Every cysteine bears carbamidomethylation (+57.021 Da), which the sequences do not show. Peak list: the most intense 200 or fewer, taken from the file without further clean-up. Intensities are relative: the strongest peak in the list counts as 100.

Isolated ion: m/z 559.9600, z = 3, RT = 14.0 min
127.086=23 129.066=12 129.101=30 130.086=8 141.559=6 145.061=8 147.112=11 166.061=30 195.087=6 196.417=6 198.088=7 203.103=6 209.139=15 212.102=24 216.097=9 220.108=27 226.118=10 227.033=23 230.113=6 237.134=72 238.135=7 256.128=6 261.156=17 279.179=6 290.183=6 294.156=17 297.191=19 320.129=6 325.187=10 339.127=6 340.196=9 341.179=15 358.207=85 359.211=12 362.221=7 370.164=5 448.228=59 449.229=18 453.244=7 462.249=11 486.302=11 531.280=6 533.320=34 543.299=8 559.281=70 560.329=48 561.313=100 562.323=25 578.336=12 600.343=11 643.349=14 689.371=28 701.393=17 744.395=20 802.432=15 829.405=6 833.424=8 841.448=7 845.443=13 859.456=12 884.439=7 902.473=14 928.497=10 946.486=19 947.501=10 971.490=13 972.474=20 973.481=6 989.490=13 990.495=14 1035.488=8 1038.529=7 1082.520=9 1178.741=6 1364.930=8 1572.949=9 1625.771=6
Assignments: y1 +K at 147.112 | y2 +N at 261.156 | y3 +P at 358.207 | y5 +NK[Carbamyl] at 643.349 | y6 +T at 744.395 | y7 +T at 845.443 | y8 +G at 902.473 | y9 +S at 989.490 | b2 +VH at 237.134 | b3 +G at 294.156 | b5 +PG at 448.228 | b7 +IQ at 689.371 | b9 +SG at 833.424 | y1-H2O at 129.101 | y1-NH3 at 130.086 | y3-H2O at 340.196 | y3-NH3 at 341.179 | y9-H2O at 971.490 | y9-NH3 at 972.474 | b6-H2O at 543.299 | a2 at 209.139 | SG internal at 145.061 | HG internal at 195.087 | QS-H2O internal at 198.088 | TT internal at 203.103 | PN internal at 212.102 | QS internal at 216.097 | GPGI internal at 325.187 | b2 isotope at 238.135 | y3 isotope at 359.211 | b5 isotope at 449.229 | y9-NH3 isotope at 973.481 | y9 isotope at 990.495
Candidate peptides: {"VHGPGIQSGTTNK[Carbamyl]PNK": "75%", "another sequence or form": "25%"}

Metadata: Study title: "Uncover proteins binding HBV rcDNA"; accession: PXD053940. The origin of the sample is Homo sapiens. The sample: strain: HepG2-NTCP-K7; material: cell extract; time: 5 min; extract: streptavidin bead pull-down, urea elution. Enzymatic digestion was performed using trypsin. The spectra come from Orbitrap Exploris 480, and fragmentation was by HCD.